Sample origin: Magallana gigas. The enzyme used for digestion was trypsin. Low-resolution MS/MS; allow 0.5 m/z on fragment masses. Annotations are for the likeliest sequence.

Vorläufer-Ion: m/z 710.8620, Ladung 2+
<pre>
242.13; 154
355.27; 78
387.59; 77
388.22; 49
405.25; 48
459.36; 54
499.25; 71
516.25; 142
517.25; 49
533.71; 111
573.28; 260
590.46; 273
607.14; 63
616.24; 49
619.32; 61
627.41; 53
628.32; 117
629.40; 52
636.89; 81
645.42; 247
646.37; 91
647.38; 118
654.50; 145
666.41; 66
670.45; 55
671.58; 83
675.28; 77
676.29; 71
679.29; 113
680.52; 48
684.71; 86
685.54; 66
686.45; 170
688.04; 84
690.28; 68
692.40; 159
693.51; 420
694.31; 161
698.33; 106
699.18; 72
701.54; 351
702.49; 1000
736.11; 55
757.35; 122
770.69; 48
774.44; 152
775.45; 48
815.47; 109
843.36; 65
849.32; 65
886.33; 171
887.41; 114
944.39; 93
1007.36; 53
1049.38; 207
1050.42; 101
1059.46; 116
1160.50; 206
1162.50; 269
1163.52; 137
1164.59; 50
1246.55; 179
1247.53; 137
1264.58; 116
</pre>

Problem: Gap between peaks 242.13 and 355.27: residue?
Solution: The match is leucine or isoleucine (L/I): gap 113.14, residue mass 113.08.

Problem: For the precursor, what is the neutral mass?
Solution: M = (m/z − 1.00728) × 2 = 1419.709 Da.

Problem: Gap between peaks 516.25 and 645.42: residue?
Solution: Spacing 129.17 -> glutamate (E), residue mass 129.04.

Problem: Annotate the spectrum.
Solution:
242.13 b2
355.27 b3
499.25 y4-NH3
516.25 y4
517.25 y4+i
533.71 y8²⁺
590.46 y9²⁺
619.32 a5
627.41 y5-H2O
628.32 y5-NH3
645.42 y5
646.37 y5+i
647.38 b5
654.50 y10²⁺
701.54 p-H2O²⁺
757.35 y6-NH3
774.44 y6
775.45 y6+i
886.33 y7-NH3
1049.38 y8-NH3
1050.42 y8-NH3+i
1162.50 y9-NH3
1163.52 y9-NH3+i
1246.55 b10
1247.53 b10+i

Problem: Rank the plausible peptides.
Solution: LQLYEEENARR [99%]

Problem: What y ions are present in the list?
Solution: y4, y5, y6, y8, y9 and y10.

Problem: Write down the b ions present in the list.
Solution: b2, b3, b5 and b10.

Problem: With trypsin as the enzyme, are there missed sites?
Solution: 1, namely after R10.

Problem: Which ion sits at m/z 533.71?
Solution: m/z 533.71: y8²⁺, the last 8 residues (YEEENARR), charge 2+.